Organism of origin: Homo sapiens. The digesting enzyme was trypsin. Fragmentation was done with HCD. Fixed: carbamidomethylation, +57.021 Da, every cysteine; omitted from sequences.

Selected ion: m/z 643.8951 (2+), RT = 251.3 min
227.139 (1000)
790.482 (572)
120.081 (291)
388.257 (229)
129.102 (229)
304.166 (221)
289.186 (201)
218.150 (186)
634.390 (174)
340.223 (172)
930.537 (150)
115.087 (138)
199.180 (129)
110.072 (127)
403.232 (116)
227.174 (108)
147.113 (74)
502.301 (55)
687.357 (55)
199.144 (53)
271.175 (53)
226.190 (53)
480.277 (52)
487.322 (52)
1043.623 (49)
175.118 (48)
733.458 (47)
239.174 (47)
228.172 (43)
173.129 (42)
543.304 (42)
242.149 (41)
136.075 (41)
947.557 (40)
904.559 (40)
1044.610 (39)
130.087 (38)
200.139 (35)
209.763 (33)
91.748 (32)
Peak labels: 147.113 y1 +K, 218.150 y2 +A, 289.186 y3 +A, 388.257 y4 +V, 487.322 y5 +V, 634.390 y6 +F, 733.458 y7 +V, 790.482 y8 +G, 129.102 y1-18, 130.087 y1-17, 271.175 y3-18, 200.139 a2, 242.149 int(VAA), 304.166 int(GVF), 403.232 int(GVFV), 120.081 immonium F
Putative peptide: (+43.01)-ALLRGVFVVAAK
How sure: fairly confident, 90%
Modifications: carbamylation on the N-terminus | Elemental formula: C60H103N17O14 | Monoisotopic mass: 1285.7870 Da | Backbone bonds with an ion: 8 of 11 | Protein's organism: Homo sapiens | Observed mass: 1285.776 Da | Order not fixed by the main ion series: A1-R4